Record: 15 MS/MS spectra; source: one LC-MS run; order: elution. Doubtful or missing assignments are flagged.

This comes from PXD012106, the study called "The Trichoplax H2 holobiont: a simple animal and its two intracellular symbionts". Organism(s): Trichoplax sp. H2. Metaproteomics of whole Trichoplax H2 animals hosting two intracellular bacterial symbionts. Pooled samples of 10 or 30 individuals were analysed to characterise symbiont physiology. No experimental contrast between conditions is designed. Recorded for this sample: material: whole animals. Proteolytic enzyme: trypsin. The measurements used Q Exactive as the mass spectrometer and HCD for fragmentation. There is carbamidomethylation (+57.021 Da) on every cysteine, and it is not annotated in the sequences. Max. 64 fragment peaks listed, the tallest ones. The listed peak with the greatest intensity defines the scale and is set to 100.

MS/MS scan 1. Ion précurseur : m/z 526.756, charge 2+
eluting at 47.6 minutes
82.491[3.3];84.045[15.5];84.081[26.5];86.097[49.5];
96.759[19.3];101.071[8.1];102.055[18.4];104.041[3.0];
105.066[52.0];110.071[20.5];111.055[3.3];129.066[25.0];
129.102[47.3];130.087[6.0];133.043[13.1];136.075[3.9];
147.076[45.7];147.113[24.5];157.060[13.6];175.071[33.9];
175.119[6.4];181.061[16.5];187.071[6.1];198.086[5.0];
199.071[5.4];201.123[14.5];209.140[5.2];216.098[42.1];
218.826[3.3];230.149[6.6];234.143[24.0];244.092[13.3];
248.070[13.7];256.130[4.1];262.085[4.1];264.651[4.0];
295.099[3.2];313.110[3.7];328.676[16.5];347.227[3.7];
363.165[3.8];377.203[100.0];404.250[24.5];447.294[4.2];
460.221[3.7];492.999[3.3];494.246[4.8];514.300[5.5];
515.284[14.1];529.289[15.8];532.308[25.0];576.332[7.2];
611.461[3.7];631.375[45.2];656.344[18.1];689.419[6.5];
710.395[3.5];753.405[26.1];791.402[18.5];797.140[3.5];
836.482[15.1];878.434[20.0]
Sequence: SSSCVQGLSK, probability 0.99
Elemental formula: C41H73N13O17S
Bonds covered: 8 of 9
Protein match: Histone deacetylase interacting domain-containing protein (TRIADDRAFT_52359, B3RI28)
What each peak is:
84.045,imm Q-NH3
84.081,imm K-NH3
86.097,imm L/I
101.071,imm Q
129.102,y1-H2O
130.087,y1-NH3
133.043,imm C(cam)
147.076,a2
147.113,y1
157.060,b2-H2O
175.071,b2
234.143,y2
244.092,b3-H2O
347.227,y3
404.250,y4
514.300,y5-H2O
515.284,y5-NH3
532.308,y5
631.375,y6
791.402,y7
878.434,y8

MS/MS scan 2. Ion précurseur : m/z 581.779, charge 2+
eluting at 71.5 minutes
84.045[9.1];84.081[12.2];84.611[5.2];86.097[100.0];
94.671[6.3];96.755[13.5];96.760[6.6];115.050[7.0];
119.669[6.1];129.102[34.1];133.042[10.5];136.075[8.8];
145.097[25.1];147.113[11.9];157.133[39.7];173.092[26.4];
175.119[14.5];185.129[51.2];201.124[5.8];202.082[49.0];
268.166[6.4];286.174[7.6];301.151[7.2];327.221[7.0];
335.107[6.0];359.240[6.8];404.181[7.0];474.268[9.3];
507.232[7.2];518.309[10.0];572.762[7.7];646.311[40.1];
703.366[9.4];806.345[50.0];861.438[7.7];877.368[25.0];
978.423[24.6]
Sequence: IATACGDDAIR, probability 0.99
Elemental formula: C46H79N15O18S
Bonds covered: 7 of 10
Protein match: Probable cytosolic iron-sulfur protein assembly protein CIAO1 homolog (TRIADDRAFT_20668, B3RNR8)
What each peak is:
86.097,imm L/I
133.042,imm C(cam)
145.097,AT-CO internal
157.133,a2
173.092,AT internal
175.119,y1
185.129,b2
268.166,b3-H2O
286.174,b3
359.240,y3
474.268,y4
646.311,y6
806.345,y7
877.368,y8
978.423,y9

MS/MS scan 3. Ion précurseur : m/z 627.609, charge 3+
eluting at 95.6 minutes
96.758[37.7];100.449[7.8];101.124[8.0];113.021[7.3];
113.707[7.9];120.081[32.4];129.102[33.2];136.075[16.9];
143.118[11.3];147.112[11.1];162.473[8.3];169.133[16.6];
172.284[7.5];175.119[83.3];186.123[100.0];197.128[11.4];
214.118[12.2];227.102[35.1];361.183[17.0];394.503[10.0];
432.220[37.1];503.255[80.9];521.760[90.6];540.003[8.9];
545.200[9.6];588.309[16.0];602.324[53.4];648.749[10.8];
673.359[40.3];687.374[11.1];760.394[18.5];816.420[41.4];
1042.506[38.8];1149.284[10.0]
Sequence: VPCATDSEM(ox)NSAVAAADR, probability 0.90
Elemental formula: C73H121N23O31S2
Bonds covered: 8 of 17
Protein match: methylmalonate-semialdehyde dehydrogenase (CoA acylating) (TRIADDRAFT_36962, B3RL88)
What each peak is:
169.133,a2
175.119,y1
197.128,b2
214.118,AAA internal
361.183,y3
432.220,y4
503.255,y5
545.200,PCATD internal
602.324,y6
673.359,y7
760.394,y8

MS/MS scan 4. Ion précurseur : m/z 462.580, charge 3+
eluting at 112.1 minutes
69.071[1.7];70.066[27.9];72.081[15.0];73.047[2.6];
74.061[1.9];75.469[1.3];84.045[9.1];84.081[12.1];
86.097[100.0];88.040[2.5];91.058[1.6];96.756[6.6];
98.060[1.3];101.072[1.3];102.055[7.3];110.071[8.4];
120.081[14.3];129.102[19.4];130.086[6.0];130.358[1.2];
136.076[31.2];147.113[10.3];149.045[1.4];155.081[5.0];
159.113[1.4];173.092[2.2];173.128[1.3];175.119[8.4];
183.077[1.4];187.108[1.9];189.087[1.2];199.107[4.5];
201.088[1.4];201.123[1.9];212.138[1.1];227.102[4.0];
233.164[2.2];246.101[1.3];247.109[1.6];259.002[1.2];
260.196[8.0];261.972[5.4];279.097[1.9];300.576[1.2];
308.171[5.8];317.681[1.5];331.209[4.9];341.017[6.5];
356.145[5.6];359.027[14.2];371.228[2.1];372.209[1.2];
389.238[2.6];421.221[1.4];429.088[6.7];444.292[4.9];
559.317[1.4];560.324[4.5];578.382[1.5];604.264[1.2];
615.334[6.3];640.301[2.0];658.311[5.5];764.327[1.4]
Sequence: LDRDGTLPEELK, probability 0.90
Elemental formula: C59H100N16O22
Bonds covered: 5 of 11
Protein match: Lipoxygenase domain-containing protein (TRIADDRAFT_50085, B3RT70)
What each peak is:
70.066,imm P
74.061,y1 2+
84.045,imm E-H2O
84.081,imm K-NH3
86.097,imm L/I
88.040,imm D
102.055,imm E
129.102,y1-H2O
130.086,y1-NH3
147.113,y1
199.107,PE-CO internal
201.123,a2
227.102,PE internal
260.196,y2
308.171,y5 2+
356.145,PEE internal
371.228,y3-H2O
372.209,y3-NH3
389.238,y3
615.334,y5
640.301,b6-H2O
658.311,b6

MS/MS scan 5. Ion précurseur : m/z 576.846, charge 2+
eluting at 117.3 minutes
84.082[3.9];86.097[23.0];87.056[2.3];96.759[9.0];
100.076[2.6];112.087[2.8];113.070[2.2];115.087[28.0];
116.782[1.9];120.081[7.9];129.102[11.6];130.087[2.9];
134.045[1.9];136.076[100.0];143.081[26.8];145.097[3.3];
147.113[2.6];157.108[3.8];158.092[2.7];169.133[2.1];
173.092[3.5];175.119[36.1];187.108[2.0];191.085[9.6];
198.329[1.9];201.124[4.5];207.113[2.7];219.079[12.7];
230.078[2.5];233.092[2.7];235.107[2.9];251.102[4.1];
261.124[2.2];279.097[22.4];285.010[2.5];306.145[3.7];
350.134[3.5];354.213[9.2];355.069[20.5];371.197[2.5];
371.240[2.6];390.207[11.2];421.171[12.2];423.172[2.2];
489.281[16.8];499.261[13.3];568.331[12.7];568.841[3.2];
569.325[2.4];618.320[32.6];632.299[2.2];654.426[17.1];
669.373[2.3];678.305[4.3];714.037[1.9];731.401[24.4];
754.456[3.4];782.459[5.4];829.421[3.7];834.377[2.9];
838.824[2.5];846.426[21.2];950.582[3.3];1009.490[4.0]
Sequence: RLNDVAIPVR, probability 0.90
Elemental formula: C50H89N17O14
Bonds covered: 4 of 9
Protein match: Cytochrome c oxidase subunit 5A, mitochondrial (TRIADDRAFT_22356, B3RT21)
What each peak is:
86.097,imm L/I
87.056,imm N
112.087,imm R-NH3
157.108,y1-H2O
158.092,y1-NH3
175.119,y1
354.213,y3-NH3
371.240,y3
499.261,b4
568.331,prec-NH3 2+
654.426,y6
669.373,b6
754.456,a7
782.459,b7
Probable co-eluting peptide: AAYDIEVNTR (2+, m/z 576.29): b2 143.081, b3 306.145, y3 390.207, b4 421.171, y4 489.281, y5 618.320, y6 731.401, y7 846.426, y8 1009.490

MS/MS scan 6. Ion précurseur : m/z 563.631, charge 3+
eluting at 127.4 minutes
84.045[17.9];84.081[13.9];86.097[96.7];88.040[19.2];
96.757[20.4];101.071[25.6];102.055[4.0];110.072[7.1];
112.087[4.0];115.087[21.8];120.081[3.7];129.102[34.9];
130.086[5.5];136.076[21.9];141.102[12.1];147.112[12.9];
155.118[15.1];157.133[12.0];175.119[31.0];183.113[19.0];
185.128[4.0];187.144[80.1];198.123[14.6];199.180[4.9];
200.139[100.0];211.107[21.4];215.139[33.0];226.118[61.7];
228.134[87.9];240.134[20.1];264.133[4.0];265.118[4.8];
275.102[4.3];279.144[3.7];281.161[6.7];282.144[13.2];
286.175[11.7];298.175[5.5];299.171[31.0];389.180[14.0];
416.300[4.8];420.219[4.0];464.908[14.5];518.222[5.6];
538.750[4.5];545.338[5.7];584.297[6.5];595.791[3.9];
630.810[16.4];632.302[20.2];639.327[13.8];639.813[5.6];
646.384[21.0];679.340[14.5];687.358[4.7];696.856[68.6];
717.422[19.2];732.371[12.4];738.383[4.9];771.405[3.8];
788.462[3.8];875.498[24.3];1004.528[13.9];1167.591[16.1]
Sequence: TLTIAISDGGKPDSTGR, probability 0.90
Elemental formula: C70H121N21O27
Bonds covered: 7 of 16
Protein match: Alanine--tRNA ligase (TRIADDRAFT_23916, B3RVT0)
What each peak is:
84.081,imm K-NH3
86.097,imm L/I
88.040,imm D
112.087,imm R-NH3
175.119,y1
187.144,a2
215.139,b2
286.175,TIA internal
298.175,b3-H2O
420.219,y4
518.222,y5-NH3
538.750,y11 2+
630.810,y13 2+
632.302,y6
687.358,y14 2+
Probable co-eluting peptide: NLAPQYESAATELKR (3+, m/z 564.30): b2 228.134, b3 299.171, y3 416.300, y4 545.338, y5 646.384, y6 717.422, y7 788.462, y8 875.498

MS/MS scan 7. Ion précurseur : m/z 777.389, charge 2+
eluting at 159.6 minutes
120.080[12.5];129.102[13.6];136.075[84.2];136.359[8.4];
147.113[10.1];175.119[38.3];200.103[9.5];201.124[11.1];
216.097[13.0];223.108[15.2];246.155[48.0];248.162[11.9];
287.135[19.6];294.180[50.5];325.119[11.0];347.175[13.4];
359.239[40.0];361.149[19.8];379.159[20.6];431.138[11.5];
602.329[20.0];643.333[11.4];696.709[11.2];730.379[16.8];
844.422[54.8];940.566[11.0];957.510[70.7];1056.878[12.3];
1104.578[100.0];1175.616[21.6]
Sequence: YSQAFLNQQDIAR, probability 0.99
Elemental formula: C68H104N20O22
Bonds covered: 9 of 12
Protein match: Methyltransferase domain-containing protein (TRIADDRAFT_56142, B3RXA7)
What each peak is:
120.080,imm F
136.075,imm Y
175.119,y1
200.103,QA internal
216.097,SQ internal
223.108,a2
246.155,y2
287.135,SQA internal
359.239,y3
361.149,b3-H2O
379.159,b3
602.329,y5
643.333,y11-H2O 2+
730.379,y6
844.422,y7
957.510,y8
1104.578,y9
1175.616,y10

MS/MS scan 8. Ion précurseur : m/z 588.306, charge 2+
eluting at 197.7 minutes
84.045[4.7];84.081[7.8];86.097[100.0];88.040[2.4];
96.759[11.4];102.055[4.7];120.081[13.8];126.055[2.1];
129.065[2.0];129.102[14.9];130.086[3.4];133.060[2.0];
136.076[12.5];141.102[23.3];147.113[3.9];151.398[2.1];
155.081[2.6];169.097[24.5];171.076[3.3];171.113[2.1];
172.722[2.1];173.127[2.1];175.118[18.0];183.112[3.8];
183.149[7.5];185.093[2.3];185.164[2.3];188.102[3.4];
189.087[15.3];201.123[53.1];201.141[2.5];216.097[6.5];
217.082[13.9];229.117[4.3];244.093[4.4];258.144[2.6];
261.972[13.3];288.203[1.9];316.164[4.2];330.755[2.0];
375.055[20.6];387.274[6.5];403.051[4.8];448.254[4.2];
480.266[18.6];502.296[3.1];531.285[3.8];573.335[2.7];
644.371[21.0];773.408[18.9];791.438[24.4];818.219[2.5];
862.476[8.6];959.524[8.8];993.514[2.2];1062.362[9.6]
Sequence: SEPAFLENLR, probability 0.99
Elemental formula: C52H82N14O17
Bonds covered: 7 of 9
Protein match: Myosin motor domain-containing protein (TRIADDRAFT_49825, B3RJX2)
What each peak is:
84.045,imm E-H2O
86.097,imm L/I
102.055,imm E
120.081,imm F
141.102,PA-CO internal
169.097,PA internal
175.118,y1
189.087,a2
216.097,EN-CO internal
217.082,b2
244.093,EN internal
288.203,y2
316.164,PAF internal
480.266,y8 2+
531.285,y4
644.371,y5
791.438,y6
862.476,y7
959.524,y8

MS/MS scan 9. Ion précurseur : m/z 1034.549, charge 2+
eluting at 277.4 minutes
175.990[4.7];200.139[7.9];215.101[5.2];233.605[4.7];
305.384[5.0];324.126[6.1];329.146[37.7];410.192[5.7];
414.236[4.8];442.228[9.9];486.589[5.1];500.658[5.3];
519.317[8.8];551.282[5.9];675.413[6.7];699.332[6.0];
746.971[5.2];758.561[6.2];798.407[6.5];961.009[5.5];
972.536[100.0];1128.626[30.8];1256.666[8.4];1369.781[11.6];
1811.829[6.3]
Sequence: DVNIEQLQGVPEAGVGTLTK, probability 0.90
Elemental formula: C89H150N24O32
Bonds covered: 9 of 19
Protein match: long-chain-fatty-acid--CoA ligase (TRIADDRAFT_36885, B3RIX4)
What each peak is:
215.101,b2
329.146,b3
414.236,a4
442.228,b4
519.317,y5
675.413,y7
699.332,b6
972.536,y10
1128.626,y12
1256.666,y13
1369.781,y14

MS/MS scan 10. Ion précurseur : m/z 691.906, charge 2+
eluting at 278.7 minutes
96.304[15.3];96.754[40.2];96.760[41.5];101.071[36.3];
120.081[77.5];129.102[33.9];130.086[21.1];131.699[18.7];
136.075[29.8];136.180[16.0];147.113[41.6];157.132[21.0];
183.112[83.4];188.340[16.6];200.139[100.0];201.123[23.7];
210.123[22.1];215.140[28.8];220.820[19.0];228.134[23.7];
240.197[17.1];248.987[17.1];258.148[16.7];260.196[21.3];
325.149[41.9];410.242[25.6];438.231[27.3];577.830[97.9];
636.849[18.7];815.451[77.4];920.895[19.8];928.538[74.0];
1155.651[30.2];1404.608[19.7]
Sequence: QVNLLAQLQDLK, probability 0.90
Elemental formula: C61H107N17O19
Bonds covered: 5 of 11
Protein match: AIMP2 thioredoxin-like domain-containing protein (TRIADDRAFT_62144, B3SCY8)
What each peak is:
101.071,a1
129.102,y1-H2O
130.086,y1-NH3
147.113,y1
200.139,a2
210.123,b2-H2O
228.134,b2
260.196,y2
325.149,b3-NH3
438.231,b4-NH3
815.451,y7
928.538,y8
1155.651,y10

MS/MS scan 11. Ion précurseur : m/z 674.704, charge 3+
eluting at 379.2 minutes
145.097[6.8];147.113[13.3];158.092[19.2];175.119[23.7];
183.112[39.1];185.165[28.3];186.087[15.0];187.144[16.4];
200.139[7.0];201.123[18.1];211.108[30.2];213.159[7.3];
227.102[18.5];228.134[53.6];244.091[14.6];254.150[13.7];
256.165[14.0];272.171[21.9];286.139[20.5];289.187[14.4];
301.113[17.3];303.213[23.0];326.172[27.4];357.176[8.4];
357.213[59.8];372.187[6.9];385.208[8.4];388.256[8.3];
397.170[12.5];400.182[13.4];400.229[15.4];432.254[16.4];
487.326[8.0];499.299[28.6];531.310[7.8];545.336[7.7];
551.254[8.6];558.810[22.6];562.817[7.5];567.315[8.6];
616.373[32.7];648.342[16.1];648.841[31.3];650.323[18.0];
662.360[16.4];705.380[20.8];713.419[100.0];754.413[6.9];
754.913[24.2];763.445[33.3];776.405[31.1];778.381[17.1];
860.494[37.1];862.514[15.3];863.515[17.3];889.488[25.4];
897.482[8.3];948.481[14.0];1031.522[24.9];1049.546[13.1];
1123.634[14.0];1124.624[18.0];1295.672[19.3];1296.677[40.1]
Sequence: NADLHVQLGTLFPEVVAAK, probability 0.99
Elemental formula: C92H148N24O27
Bonds covered: 14 of 18
Protein match: Enoyl-CoA delta isomerase 1, mitochondrial (TRIADDRAFT_31655, B3S9B8)
What each peak is:
145.097,y3 2+
147.113,y1
158.092,a2
186.087,b2
200.139,y2-H2O
201.123,y2-NH3
289.187,y3
301.113,b3
326.172,PEV internal
357.213,y7 2+
388.256,y4
397.170,b4-NH3
487.326,y5
551.254,b5
567.315,PEVVAA internal
616.373,y6
650.323,b6
713.419,y7
778.381,b7
860.494,y8
948.481,b9
1031.522,b10-H2O
1049.546,b10
Probable co-eluting peptide: IDFSEDAQEVLNYVQPR (3+, m/z 675.00): y1 175.119, y2 272.171, y3 400.229, y4 499.299, y5 662.360, y6 776.405, y7 889.488

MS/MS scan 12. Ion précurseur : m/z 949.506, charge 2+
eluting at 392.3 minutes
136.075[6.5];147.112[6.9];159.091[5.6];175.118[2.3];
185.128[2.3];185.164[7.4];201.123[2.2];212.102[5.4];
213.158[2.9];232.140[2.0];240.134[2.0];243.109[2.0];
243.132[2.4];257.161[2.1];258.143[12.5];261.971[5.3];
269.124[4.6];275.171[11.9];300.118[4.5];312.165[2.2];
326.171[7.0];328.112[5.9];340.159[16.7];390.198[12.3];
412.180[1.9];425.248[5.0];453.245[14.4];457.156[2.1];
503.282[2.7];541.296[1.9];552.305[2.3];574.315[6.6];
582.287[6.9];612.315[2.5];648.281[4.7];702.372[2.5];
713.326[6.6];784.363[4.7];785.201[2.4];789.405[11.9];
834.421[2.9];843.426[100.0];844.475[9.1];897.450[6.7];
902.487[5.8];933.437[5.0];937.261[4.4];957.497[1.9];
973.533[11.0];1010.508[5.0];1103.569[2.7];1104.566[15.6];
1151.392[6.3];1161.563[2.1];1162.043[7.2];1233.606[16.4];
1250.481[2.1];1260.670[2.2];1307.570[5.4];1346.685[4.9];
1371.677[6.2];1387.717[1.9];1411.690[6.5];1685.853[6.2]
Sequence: LVPGGGAIEMALSQALDQK, probability 0.99
Elemental formula: C82H140N22O27S
Bonds covered: 13 of 18
Protein match: T-complex protein 1 subunit gamma (TRIADDRAFT_50033, B3RS97)
What each peak is:
147.112,y1
185.128,AI internal
185.164,a2
201.123,LS internal
212.102,PGG internal
213.158,b2
243.109,GGGA internal
243.132,IE internal
257.161,y2-H2O
258.143,y2-NH3
269.124,PGGG internal
275.171,y2
340.159,PGGGA internal
390.198,y3
453.245,PGGGAI internal
503.282,y4
552.305,b7
574.315,y5
702.372,y6
789.405,y7
834.421,y17-H2O 2+
843.426,y17 2+
902.487,y8
973.533,y9
1104.566,y10
1233.606,y11
1346.685,y12
1685.853,y17

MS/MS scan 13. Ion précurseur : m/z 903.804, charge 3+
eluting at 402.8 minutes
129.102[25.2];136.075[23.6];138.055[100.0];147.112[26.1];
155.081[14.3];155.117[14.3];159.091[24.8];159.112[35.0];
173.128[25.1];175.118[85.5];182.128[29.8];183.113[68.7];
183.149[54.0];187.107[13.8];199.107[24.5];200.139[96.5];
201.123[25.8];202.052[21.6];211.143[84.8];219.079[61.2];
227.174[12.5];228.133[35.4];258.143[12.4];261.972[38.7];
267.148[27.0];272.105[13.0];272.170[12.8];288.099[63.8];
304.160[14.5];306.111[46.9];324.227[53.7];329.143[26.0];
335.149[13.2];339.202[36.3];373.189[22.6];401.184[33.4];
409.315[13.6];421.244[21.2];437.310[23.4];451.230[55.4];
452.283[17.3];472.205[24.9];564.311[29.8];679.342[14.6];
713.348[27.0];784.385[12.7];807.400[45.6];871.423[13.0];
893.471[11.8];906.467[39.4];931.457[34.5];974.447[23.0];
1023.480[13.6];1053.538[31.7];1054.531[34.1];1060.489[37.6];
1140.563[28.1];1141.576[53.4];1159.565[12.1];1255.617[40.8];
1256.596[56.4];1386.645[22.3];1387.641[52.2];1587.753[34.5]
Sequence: QVPLLLVSNSEEQLVEFAIQHCR, probability 0.90
Elemental formula: C119H193N33O37S
Bonds covered: 10 of 22
Protein match: ADP-ribosylation/Crystallin J1 (TRIADDRAFT_61158, B3SA73)
What each peak is:
175.118,y1
200.139,a2
228.133,b2
324.227,PLL internal
335.149,y2
421.244,b4-NH3
437.310,PLLL internal
472.205,y3
713.348,y5
784.385,y6
931.457,y7
1023.480,y17 2+
1060.489,y8
1159.565,y9
1255.617,y10-NH3
Probable co-eluting peptide: AM(ox)SIMNSFVQDIFER (2+, m/z 902.42): b2 219.079, y2 304.160, b3 306.111, y3 451.230, y4 564.311, y5 679.342, y6 807.400, y7 906.467, y8 1053.538, y9 1140.563

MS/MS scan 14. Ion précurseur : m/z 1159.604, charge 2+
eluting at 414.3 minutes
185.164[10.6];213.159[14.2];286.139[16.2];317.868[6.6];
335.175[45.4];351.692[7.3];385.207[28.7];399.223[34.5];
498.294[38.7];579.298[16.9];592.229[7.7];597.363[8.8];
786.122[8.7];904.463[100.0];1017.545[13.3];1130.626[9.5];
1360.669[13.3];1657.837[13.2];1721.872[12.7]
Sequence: IVVDAVTM(ox)LDDLLPLDMIGMK, probability 0.90
Elemental formula: C102H176N22O32S3
Bonds covered: 9 of 20
Protein match: T-complex protein 1 subunit eta (TRIADDRAFT_51102, B3SBX6)
What each peak is:
185.164,a2
213.159,b2
286.139,VDA internal
335.175,y3
385.207,VVDA internal
498.294,b5
579.298,y5
597.363,b6
904.463,y8
1017.545,y9
1130.626,y10
1360.669,y12
1721.872,y15

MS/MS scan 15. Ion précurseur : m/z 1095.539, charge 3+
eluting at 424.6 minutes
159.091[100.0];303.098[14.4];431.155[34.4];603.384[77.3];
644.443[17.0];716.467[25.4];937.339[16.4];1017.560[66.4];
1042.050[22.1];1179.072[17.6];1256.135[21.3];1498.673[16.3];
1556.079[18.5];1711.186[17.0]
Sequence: DEWLQETVDVEKYFEEQVADDLPVFIK, probability 0.60
What each peak is:
159.091,imm W
431.155,b3
603.384,y5
716.467,y6
1017.560,y9